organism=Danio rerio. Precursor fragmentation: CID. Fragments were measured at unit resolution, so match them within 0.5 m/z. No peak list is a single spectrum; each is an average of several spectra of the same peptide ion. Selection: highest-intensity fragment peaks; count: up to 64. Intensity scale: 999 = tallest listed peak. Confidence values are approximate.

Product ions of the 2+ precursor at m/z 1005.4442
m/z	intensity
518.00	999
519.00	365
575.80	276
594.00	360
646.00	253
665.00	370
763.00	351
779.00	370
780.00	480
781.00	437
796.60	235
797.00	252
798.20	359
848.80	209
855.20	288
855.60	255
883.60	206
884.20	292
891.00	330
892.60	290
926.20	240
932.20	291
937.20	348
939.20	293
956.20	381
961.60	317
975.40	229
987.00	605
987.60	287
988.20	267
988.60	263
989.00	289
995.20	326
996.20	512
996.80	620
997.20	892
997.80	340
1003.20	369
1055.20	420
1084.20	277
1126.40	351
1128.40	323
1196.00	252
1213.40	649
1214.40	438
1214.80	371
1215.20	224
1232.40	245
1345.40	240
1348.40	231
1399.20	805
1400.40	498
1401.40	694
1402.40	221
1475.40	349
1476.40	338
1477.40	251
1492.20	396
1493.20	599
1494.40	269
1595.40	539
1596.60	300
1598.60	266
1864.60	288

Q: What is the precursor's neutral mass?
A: 2008.874 Da, which is the difference m/z − 1.00728 multiplied by 2.

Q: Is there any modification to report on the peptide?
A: Yes, namely carbamidomethylation on C16.

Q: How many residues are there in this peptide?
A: Its length is 17 residues.

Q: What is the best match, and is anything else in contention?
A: DNANPVWSAEFNFPNC(cam)K - 99%

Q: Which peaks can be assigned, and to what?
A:
518.00 y(4)
665.00 y(5)
779.00 y(6)
926.20 y(7)
1055.20 y(8)
1126.40 y(9)
1213.40 y(10)
1399.20 y(11)
1595.40 y(13)
798.20 y(13)^2
855.20 y(14)^2
891.00 y(15)^2
797.00 b(7)
884.20 b(8)
1084.20 b(10)
1345.40 b(12)
1492.20 b(13)
594.00 b(6)-17
780.00 b(7)-17
996.20 prec-18^2
519.00 y(4)+i
1214.40 y(10)+i
1596.60 y(13)+i

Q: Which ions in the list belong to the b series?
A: b7, b8, b10, b12 and b13.

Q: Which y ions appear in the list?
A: y4, y5, y6, y7, y8, y9, y10, y11, y13, y14 and y15.

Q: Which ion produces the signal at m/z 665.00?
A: It is y(5) at m/z 665.00: the last 5 residues (FPNCK), charge 1+.

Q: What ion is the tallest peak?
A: m/z 518.00 is labelled y(4), which refers to the last 4 residues (PNCK), charge 1+.